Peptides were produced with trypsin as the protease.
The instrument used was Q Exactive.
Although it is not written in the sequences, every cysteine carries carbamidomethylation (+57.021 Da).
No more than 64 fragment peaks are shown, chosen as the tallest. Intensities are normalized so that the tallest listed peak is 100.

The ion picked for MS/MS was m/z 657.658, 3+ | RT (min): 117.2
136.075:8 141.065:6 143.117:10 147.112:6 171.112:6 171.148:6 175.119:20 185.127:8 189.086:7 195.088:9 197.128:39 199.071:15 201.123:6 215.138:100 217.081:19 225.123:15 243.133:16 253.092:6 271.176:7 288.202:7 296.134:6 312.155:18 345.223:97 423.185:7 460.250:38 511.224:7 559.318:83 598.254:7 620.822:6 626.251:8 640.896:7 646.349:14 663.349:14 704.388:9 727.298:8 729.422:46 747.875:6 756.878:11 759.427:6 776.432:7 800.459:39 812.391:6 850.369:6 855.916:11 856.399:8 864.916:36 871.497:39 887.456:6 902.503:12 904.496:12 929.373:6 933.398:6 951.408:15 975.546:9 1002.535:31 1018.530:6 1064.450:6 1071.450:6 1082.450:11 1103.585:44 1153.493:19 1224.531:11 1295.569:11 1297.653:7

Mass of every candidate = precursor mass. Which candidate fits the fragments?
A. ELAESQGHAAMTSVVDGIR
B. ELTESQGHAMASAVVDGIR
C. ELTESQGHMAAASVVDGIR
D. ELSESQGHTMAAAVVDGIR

Result: D, ELSESQGHTMAAAVVDGIR.

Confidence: high, 99%
Labelled peaks: a(2)+ at 215.138; y(3)+ at 345.223; y(5)+ at 559.318; y(7)+ at 729.422; y(11)+ at 1103.585; y(8)+ at 800.459; y(9)+ at 871.497; y(4)+ at 460.250; y(17)++ at 864.916; y(10)+ at 1002.535; y(1)+ at 175.119; int SE at 217.081; b(11)-H2O+ at 1153.493; b(3)-H2O+ at 312.155; b(2)+ at 243.133; b(9)-H2O+ at 951.408; b(2)-H2O+ at 225.123; int SE-H2O at 199.071; b(13)-H2O+ at 1295.569; b(12)-H2O+ at 1224.531; y(15)++ at 756.878; y(17)-H2O++ at 855.916; b(10)-H2O+ at 1082.450; int AV-CO at 143.117; int GH at 195.088; y(17)-NH3++ at 856.399; y(2)+ at 288.202; y(13)+ at 1297.653; y(2)-NH3+ at 271.176; int SE-CO at 189.086; y(12)++ at 620.822; y(15)-H2O++ at 747.875; y(16)-H2O++ at 812.391; int GHT at 296.134; int AV at 171.112; b(8)-H2O+ at 850.369; int LS at 201.123